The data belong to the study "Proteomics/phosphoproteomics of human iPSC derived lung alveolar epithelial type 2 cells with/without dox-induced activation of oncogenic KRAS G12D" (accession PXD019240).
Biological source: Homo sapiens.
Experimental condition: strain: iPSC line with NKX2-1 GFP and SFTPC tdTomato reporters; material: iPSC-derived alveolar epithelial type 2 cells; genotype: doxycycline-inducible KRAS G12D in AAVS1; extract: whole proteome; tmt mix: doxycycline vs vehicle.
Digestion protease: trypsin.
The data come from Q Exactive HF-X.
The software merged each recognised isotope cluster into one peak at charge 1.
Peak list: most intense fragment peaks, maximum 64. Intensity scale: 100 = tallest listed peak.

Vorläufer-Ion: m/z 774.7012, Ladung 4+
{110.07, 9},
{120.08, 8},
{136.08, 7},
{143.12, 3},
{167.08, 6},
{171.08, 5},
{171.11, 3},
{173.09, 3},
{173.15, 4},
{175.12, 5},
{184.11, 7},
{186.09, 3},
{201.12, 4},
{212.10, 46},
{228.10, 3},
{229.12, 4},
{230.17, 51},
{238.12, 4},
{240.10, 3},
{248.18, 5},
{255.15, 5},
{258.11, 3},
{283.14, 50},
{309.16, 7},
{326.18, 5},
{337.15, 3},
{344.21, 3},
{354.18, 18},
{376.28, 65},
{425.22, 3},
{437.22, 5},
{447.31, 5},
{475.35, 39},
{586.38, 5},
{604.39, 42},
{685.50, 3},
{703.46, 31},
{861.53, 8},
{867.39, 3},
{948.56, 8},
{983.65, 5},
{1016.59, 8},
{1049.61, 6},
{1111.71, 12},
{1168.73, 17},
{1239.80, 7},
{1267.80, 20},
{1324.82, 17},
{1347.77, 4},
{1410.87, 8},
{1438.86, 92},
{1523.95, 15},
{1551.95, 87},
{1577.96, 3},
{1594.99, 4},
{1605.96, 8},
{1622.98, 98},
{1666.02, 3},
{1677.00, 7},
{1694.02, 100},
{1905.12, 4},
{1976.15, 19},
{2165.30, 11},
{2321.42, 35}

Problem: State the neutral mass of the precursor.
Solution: It is 3094.776 Da, since (m/z − 1.00728) × 4 gives that value.

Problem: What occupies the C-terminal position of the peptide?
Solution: K (lysine).

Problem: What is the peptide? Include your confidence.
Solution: [+229.1629]-WK[+229.1629]PLQGVGNLAAPNAATSSAVEVK[+229.1629] [0.99]

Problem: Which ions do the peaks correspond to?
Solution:
  376.28 y1+
  475.35 y2+
  604.39 y3+
  703.46 y4+
  861.53 y6+
  948.56 y7+
  1049.61 y8+
  983.65 b4+
  1111.71 b5+
  1168.73 b6+
  1267.80 b7+
  1324.82 b8+
  1438.86 b9+
  1551.95 b10+
  1622.98 b11+
  1694.02 b12+
  1905.12 b14+
  1976.15 b15+
  586.38 y3-H2O+
  1605.96 b11-NH3+
  1677.00 b12-NH3+
  1239.80 a7+
  1410.87 a9+
  1523.95 a10+
  1594.99 a11+
  1666.02 a12+
  143.12 internal-AV-CO
  171.11 internal-AV
  173.09 internal-AT
  184.11 internal-PN-CO
  186.09 internal-QG
  201.12 internal-VE-CO
  212.10 internal-PN
  229.12 internal-VE
  283.14 internal-APN
  354.18 internal-AAPN
  230.17 tag ion

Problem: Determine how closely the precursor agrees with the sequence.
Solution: The expected m/z is 774.7010, making the error +0.3 ppm.